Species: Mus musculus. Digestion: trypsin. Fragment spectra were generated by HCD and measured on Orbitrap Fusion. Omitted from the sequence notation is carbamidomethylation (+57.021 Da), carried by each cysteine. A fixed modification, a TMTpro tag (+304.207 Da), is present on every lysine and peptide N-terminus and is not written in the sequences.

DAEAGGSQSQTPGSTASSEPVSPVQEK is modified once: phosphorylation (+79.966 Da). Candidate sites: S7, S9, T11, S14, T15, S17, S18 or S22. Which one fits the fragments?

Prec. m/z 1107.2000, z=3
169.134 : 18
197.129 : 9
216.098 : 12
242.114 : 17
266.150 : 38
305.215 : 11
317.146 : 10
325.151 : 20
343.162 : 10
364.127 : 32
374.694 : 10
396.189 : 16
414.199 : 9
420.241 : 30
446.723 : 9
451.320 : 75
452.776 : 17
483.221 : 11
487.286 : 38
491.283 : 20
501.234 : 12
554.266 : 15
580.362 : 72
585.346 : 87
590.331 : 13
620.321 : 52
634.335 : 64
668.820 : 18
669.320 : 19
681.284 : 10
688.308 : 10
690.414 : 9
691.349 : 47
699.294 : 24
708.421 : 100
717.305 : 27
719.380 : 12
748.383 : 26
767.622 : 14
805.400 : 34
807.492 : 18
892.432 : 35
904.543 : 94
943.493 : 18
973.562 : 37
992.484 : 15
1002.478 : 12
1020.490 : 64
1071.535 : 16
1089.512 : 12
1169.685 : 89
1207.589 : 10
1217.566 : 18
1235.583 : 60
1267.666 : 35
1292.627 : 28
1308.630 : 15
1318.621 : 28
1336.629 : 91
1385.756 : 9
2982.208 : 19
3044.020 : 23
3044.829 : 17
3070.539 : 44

Placement on S22 fits y8++ at 634.335, y6 at 1071.535 and y8 at 1267.666; placement on S18 does not. Ion evidence (y8++ at 634.335, y6 at 1071.535 and y8 at 1267.666) fits S22, not S17. S22, not T15, is consistent with y8++ at 634.335, y6 at 1071.535 and y8 at 1267.666. S22 carries the modification: DAEAGGSQSQTPGSTASSEPVS(ph)PVQEK.

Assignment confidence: very high
Fragment annotation:
- y3, 708.42
- y5, 904.54
- b11, 1336.63
- y8-H3PO4, 1169.69
- y8-H3PO4++, 585.35
- y1, 451.32
- y2, 580.36
- b8, 1020.49
- y8++, 634.34
- b10, 1235.58
- b3, 620.32
- y6-H3PO4++, 487.29
- y6-H3PO4, 973.56
- b7, 892.43
- y8, 1267.67
- b6, 805.40
- PVS(ph) internal, 364.13
- b1, 420.24
- b11-H2O, 1318.62
- b5, 748.38
- b2, 491.28
- PV-CO internal, 169.13
- b10-H2O, 1217.57
- y4, 807.49
- y16-H3PO4++, 943.49
- PGS internal, 242.11
- y5++, 452.78
- y6, 1071.54
- y16++, 992.48
- a11, 1308.63
- PGSTAS internal, 501.23
- SQ internal, 216.10
- b9-H2O, 1089.51
- b8-H2O, 1002.48
- whole tag, 305.22
- TPGS internal, 343.16
- SQT internal, 317.15
- a10, 1207.59
- PVS(ph)PVQ internal, 688.31
- PV internal, 197.13
- y3-H2O, 690.41
- SQTP internal, 414.20
- y10-H3PO4, 1385.76